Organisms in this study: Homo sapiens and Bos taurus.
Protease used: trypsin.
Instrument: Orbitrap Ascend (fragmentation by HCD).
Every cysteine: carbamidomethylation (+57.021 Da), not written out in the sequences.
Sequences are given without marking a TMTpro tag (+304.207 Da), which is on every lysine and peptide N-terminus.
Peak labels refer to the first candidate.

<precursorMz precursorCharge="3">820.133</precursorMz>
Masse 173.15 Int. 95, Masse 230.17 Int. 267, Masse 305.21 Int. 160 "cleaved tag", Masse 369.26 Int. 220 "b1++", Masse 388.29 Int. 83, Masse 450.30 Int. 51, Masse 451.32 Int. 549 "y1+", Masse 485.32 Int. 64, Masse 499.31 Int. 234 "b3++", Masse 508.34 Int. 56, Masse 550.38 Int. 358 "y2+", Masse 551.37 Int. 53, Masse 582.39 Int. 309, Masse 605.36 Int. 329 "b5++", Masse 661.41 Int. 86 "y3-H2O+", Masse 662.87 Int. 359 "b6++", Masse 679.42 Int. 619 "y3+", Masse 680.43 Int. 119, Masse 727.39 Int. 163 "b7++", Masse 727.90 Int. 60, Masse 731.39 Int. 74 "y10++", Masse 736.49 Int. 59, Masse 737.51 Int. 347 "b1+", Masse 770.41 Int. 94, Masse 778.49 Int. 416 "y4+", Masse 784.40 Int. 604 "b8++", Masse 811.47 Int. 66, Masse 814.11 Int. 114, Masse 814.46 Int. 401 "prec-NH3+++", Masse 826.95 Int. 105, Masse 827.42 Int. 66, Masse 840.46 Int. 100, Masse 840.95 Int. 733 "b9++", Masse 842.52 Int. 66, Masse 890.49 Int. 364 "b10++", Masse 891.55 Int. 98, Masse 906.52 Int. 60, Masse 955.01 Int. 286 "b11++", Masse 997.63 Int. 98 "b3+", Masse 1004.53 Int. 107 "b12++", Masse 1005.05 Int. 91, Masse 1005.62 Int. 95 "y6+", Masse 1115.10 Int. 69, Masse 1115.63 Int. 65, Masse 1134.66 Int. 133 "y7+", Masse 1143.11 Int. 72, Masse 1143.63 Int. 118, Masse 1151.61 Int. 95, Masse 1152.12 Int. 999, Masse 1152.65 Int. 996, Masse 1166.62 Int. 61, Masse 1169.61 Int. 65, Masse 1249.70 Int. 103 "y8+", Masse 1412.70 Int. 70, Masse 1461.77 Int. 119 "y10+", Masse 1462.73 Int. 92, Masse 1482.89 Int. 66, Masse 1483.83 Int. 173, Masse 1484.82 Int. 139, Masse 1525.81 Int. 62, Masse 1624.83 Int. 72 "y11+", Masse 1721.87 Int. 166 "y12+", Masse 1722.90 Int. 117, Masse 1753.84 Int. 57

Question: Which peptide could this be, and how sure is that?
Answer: KPYPDDENLVEVK (99%)

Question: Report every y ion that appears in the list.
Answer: y1, y2, y3, y4, y6, y7, y8, y10, y11 and y12.

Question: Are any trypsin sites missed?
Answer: No site was missed.